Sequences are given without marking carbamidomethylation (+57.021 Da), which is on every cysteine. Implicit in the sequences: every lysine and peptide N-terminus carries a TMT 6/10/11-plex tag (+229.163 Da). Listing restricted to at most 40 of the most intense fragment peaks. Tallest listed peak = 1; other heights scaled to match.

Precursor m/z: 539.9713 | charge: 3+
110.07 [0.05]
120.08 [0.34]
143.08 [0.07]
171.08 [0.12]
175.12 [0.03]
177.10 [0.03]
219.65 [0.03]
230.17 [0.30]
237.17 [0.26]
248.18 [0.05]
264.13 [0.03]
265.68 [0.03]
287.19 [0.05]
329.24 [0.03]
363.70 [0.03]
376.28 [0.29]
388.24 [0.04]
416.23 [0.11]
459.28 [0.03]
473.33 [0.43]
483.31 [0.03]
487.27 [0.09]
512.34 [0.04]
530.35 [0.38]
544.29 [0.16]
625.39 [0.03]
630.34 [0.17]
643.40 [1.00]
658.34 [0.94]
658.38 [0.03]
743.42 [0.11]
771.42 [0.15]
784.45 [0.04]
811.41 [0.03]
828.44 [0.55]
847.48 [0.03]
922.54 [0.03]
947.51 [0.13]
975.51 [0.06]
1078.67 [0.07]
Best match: GEAGNIGFP[+15.9949]GPK
Reliability: good, 90%
Mods: oxidation on P9
Theoretical neutral mass: 1616.8928 Da
Precursor error: -0.5 ppm
Matched intensity: 93%
Bond coverage: 11 of 11
Protein match: Collagen alpha-2(I) chain (Col1a2, Q01149)
Location: 493-504
Organism: Mus musculus
Residues the ladder does not order: none
Fragment ions:
m/z 120.08: imm. F
m/z 143.08: internal P[+15.9949]G-CO
m/z 171.08: internal P[+15.9949]G
m/z 230.17: tag ion
m/z 237.17: y2(2+)
m/z 265.68: y3(2+)
m/z 287.19: b1
m/z 376.28: y1
m/z 388.24: a2
m/z 416.23: b2
m/z 459.28: a3
m/z 473.33: y2
m/z 487.27: b3
m/z 512.34: y3-H2O
m/z 530.35: y3
m/z 544.29: b4
m/z 625.39: y4-H2O
m/z 630.34: a5
m/z 643.40: y4
m/z 658.34: b5
m/z 743.42: a6
m/z 771.42: b6
m/z 811.41: b7-NH3
m/z 828.44: b7
m/z 847.48: y6
m/z 947.51: a8
m/z 975.51: b8

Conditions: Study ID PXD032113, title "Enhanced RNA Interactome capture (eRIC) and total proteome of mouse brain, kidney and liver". Taxon: Mus musculus. Digestion protease: trypsin. Acquisition was done on Orbitrap Fusion Lumos.